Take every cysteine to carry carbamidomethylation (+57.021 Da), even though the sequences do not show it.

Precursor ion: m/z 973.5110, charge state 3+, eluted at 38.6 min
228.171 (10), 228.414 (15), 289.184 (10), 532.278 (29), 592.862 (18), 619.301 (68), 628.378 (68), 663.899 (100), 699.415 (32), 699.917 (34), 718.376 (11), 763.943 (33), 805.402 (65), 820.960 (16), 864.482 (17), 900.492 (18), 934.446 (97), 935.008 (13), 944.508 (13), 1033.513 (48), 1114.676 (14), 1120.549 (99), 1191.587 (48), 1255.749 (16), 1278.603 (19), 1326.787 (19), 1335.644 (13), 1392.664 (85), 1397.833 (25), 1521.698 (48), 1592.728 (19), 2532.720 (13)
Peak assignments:
  228.171 b2+
  289.184 y3+
  532.278 y6+
  592.862 b11++
  619.301 y7+
  628.378 b12++
  663.899 b13++
  699.415 b14++
  699.917 b14++ M+1
  718.376 y8+
  763.943 b15++
  805.402 y9+
  820.960 b17++
  864.482 b18++
  934.446 y10+
  935.008 b20-NH3++
  1033.513 y11+
  1120.549 y12+
  1191.587 y13+
  1255.749 b12+
  1278.603 y14+
  1326.787 b13+
  1335.644 y15+
  1392.664 y16+
  1397.833 b14+
  1521.698 y17+
  1592.728 y18+
Sequence: KVITVRPTAFAAAAEGGSASVESVSGADAAK
Est. probability: 99%
Mods: none; Monoisotopic mass: 2917.5145 Da; Precursor error: -1.1 ppm; Share of listed intensity explained: 94%; Cleavages seen: 17 of 30; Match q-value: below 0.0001; Protein: Electron transfer flavoprotein subunit alpha (CCNA_00763, A0A0H3C7R1); Taxon: Caulobacter vibrioides; Observed mass: 2917.511 Da

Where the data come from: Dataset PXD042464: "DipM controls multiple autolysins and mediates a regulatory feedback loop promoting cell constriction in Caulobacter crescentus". Taxon: Caulobacter vibrioides. Experimental condition: strain: NA1000 derivative; material: cells; extract: anti-FLAG co-immunoprecipitation after formaldehyde crosslinking. Enzyme used for proteolysis: trypsin. The mass spectrometer used was Q Exactive Plus, with HCD as the fragmentation method.